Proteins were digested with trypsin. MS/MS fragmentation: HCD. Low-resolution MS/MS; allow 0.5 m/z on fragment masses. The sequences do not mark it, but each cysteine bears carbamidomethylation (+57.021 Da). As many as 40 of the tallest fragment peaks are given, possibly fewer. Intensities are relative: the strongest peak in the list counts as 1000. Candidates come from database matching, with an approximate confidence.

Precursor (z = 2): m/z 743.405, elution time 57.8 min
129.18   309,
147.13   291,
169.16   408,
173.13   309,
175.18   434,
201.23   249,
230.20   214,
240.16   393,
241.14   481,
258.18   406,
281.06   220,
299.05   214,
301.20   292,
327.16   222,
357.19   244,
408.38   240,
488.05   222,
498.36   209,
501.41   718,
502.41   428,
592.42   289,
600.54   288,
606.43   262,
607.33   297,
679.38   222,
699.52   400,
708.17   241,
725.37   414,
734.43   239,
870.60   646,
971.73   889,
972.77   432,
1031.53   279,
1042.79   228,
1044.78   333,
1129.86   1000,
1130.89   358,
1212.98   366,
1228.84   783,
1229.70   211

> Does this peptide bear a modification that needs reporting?
No.

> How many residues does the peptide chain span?
The peptide has 15 residues.

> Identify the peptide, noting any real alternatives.
EQVSATGNVVGGIVR (prob. 0.99)

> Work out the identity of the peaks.
y12 at 1129.86, y10 at 971.73, y13 at 1228.84, y5 at 501.41, y9 at 870.60, b2-NH3 at 241.14, y1 at 175.18, y10 isotope at 972.77, b2 at 258.18, y7 at 699.52, b2-H2O at 240.16, y12 isotope at 1130.89, y6 at 600.54, b3 at 357.19, prec-H2O++ at 734.43, y11 at 1042.79, y14++ at 679.38, a2 at 230.20, y13 isotope at 1229.70, b5-NH3 at 498.36

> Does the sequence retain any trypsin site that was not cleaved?
Missed sites: 0.